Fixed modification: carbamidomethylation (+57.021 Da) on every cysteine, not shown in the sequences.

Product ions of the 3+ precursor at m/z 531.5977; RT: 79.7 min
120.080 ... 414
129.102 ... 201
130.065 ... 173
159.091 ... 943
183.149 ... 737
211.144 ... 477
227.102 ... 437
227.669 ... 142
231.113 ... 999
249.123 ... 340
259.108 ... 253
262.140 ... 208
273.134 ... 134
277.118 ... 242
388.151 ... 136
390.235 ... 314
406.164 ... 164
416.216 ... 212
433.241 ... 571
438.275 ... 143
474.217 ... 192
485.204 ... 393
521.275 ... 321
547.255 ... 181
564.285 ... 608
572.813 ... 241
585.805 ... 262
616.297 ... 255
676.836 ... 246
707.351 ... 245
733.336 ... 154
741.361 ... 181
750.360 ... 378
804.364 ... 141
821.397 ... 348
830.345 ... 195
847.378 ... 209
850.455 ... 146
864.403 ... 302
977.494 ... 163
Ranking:
* EFEPLLNWMK(carb)DK [90%]
Calculated mass: 1591.7705 Da | Matched intensity: 66% | Bonds covered: 8 of 11 | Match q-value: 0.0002 | Protein match: Endoplasmin (HSP90B1, P14625) | Species: Homo sapiens | Neutral mass: 1591.771 Da
Assigned peaks:
m/z 120.080: immonium F
m/z 129.102: y1-H2O
m/z 159.091: immonium W
m/z 183.149: internal PL-CO
m/z 211.144: internal PL
m/z 227.102: internal EP
m/z 249.123: a2
m/z 259.108: b2-H2O
m/z 262.140: y2
m/z 277.118: b2
m/z 388.151: b3-H2O
m/z 406.164: b3
m/z 416.216: y3-NH3
m/z 433.241: y3
m/z 485.204: b4-H2O
m/z 547.255: y4-NH3
m/z 564.285: y4
m/z 585.805: y9-NH3(2+)
m/z 616.297: b5
m/z 733.336: y5-NH3
m/z 750.360: y5
m/z 847.378: y6-NH3
m/z 864.403: y6
m/z 977.494: y7

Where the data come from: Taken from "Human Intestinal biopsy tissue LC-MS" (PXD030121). The sample was sourced from Homo sapiens. Recorded for this sample: material: colon biopsy tissue; clinical group: severe ulcerative colitis; treatment: none (no infliximab history). Peptides were generated by digestion with trypsin. The measurements used Orbitrap Exploris 480 as the mass spectrometer and HCD for fragmentation.